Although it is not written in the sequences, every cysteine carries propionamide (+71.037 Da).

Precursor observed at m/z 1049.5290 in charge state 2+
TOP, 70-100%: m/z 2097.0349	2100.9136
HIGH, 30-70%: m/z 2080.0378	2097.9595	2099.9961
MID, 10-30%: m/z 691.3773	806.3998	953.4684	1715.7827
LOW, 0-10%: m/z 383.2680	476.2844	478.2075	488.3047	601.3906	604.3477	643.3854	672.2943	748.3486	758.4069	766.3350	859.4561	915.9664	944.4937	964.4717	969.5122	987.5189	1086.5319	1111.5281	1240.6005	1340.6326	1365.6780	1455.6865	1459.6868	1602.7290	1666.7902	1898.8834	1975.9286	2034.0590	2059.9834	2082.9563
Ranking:
  VAVLLM(+15.99)DTQGTFDSQSTLR - high, 99%
Chemical formula: C89H148N24O32S; Intensity explained: 24%; Bond coverage: 12 of 18; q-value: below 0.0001; Source protein: Atlastin-1 (ATL1, Q8WXF7); Location: 140-158; Species: Homo sapiens; Order not shown by the fragments: V1-A2, V3-L4, G10-T11, S16-R19
Peak annotations: 476.28 = y4+; 604.35 = y5+; 691.38 = y6+; 806.40 = y7+; 953.47 = y8+; 1111.53 = y10+; 1340.63 = y12+; 1455.69 = y13+; 1602.73 = y14+; 1715.78 = y15+; 964.47 = y17++; 383.27 = b4+; 643.39 = b6+; 758.41 = b7+; 859.46 = b8+; 987.52 = b9+; 969.51 = b9-H2O+

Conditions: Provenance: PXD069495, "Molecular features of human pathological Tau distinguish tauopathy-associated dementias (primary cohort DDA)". Species: Homo sapiens. Sample details: material: cerebral cortex; clinical group: Alzheimer disease; extract: sarkosyl-insoluble fraction. Digestion was done with trypsin. Mass spectrometer used: timsTOF Pro.